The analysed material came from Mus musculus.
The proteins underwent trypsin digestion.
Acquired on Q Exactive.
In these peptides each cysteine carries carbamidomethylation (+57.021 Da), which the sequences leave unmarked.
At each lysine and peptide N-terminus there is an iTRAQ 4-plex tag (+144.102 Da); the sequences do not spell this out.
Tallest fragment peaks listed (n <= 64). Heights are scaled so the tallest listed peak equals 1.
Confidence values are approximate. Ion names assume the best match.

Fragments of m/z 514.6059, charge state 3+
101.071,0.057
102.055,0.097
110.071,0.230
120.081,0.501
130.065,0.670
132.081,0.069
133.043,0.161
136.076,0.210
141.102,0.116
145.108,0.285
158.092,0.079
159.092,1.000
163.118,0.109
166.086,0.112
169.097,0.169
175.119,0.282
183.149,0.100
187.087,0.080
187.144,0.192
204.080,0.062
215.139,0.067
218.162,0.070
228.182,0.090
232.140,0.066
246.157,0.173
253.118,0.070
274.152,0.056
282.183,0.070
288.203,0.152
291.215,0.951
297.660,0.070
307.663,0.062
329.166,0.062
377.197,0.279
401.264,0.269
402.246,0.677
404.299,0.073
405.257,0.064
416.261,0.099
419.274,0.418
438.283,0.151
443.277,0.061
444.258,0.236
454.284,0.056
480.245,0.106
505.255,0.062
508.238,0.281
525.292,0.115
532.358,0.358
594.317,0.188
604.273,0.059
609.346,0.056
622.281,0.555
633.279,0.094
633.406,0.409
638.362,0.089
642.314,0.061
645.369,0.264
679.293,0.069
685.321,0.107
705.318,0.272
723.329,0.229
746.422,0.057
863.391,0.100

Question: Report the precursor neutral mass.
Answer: The calculation (m/z − 1.00728) × 3 returns 1540.796 Da.

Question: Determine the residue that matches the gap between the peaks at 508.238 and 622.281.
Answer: The separation is 114.043, consistent with asparagine (N) at residue mass 114.043.

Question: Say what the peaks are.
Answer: 291.215 (y1 +K), 419.274 (y2 +Q), 532.358 (y3 +L), 633.406 (y4 +T), 246.157 (b1 +T), 377.197 (b2 +M), 508.238 (b3 +M), 622.281 (b4 +N), 723.329 (b5 +T), 401.264 (y2-H2O), 402.246 (y2-NH3), 604.273 (b4-H2O), 705.318 (b5-H2O), 218.162 (a1), 480.245 (a3), 187.144 (internal TL-CO), 215.139 (internal TL), 101.071 (Imm-Q), 159.092 (Imm-W), 145.108 (intact tag)

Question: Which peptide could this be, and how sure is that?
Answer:
1. TMMNTWTLQK (firm)

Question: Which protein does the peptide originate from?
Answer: Endoplasmic reticulum aminopeptidase 1 (Erap1, Q9EQH2), residues 508 to 517; number of other genes with the same peptide: 1.

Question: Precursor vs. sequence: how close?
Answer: -1.7 ppm, based on a calculated m/z of 514.6068.